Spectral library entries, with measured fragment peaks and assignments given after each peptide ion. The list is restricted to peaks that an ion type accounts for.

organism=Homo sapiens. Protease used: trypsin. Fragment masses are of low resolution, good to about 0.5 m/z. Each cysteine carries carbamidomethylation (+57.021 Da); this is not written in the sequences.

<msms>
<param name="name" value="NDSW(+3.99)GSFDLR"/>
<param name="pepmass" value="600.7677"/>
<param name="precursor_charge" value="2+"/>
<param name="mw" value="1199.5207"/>
<peakList>
  <ion mz="213.1" intensity="39" assignment="b2-NH3+"/>
  <ion mz="230.0" intensity="118" assignment="b2+"/>
  <ion mz="288.2" intensity="80" assignment="y2+"/>
  <ion mz="299.0" intensity="23" assignment="b3-H2O+"/>
  <ion mz="317.1" intensity="56" assignment="b3+"/>
  <ion mz="403.2" intensity="57" assignment="y3+"/>
  <ion mz="404.2" intensity="17" assignment="y3+ isotope"/>
  <ion mz="489.1" intensity="59" assignment="b4-H2O+"/>
  <ion mz="507.2" intensity="65" assignment="b4+"/>
  <ion mz="546.2" intensity="57" assignment="b5-H2O+"/>
  <ion mz="550.2" intensity="81" assignment="y4+"/>
  <ion mz="591.7" intensity="999" assignment="precursor-H2O++"/>
  <ion mz="633.1" intensity="22" assignment="b6-H2O+"/>
  <ion mz="637.3" intensity="75" assignment="y5+"/>
  <ion mz="638.3" intensity="20" assignment="y5+ isotope"/>
  <ion mz="694.3" intensity="297" assignment="y6+"/>
  <ion mz="695.4" intensity="56" assignment="y6+ isotope"/>
  <ion mz="798.3" intensity="15" assignment="b7+"/>
  <ion mz="866.4" intensity="88" assignment="y7-H2O+"/>
  <ion mz="884.5" intensity="151" assignment="y7+"/>
  <ion mz="885.4" intensity="54" assignment="y7+ isotope"/>
  <ion mz="913.3" intensity="37" assignment="b8+"/>
  <ion mz="953.4" intensity="91" assignment="y8-H2O+"/>
  <ion mz="954.4" intensity="98" assignment="y8-NH3+"/>
  <ion mz="971.5" intensity="149" assignment="y8+"/>
  <ion mz="972.4" intensity="56" assignment="y8+ isotope"/>
</peakList>
</msms>
Assignment confidence: 90%